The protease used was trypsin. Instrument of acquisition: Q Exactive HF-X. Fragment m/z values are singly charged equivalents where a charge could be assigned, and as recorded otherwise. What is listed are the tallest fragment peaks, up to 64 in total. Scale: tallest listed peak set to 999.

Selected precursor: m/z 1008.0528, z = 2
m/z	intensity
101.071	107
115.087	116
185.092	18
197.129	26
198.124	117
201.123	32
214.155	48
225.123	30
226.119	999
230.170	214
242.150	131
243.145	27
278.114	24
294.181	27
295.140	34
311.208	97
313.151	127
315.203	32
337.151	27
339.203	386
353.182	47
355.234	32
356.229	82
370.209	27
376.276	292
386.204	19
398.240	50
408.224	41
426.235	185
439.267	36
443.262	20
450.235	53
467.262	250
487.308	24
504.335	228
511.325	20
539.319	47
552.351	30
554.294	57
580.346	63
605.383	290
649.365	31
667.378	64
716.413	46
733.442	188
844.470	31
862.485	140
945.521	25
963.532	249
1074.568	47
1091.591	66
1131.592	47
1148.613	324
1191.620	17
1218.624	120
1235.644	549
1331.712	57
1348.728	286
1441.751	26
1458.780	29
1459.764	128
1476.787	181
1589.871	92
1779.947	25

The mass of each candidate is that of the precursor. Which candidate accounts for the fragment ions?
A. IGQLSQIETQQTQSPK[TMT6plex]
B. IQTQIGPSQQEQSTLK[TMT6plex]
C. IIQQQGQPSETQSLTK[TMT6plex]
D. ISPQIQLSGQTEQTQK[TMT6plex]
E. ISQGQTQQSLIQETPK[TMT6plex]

Best fit: D
Series b and y, matched ions: 1 for A, 2 for B, 2 for C, 16 for D and 4 for E.

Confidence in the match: 99%
Explained peaks:
mz,ion
376.28,y1
504.34,y2
605.38,y3
733.44,y4
862.49,y5
963.53,y6
1091.59,y7
1148.61,y8
1235.64,y9
1348.73,y10
1476.79,y11
1589.87,y12
201.12,b2
426.24,b4
539.32,b5
667.38,b6
487.31,y2-NH3
716.41,y4-NH3
844.47,y5-H2O
945.52,y6-H2O
1074.57,y7-NH3
1131.59,y8-NH3
1218.62,y9-NH3
1331.71,y10-NH3
1458.78,y11-H2O
1459.76,y11-NH3
408.22,b4-H2O
649.37,b6-H2O
398.24,a4
511.33,a5
185.09,internal SP
198.12,internal PQ-CO
214.16,internal QI-CO
226.12,internal PQ
242.15,internal QI
295.14,internal SPQ-H2O
313.15,internal SPQ
339.20,internal PQI
355.23,internal IQL
370.21,internal QIQ
386.20,internal QLSG
467.26,internal PQIQ
580.35,internal PQIQL
101.07,imm(Q)
230.17,intact tag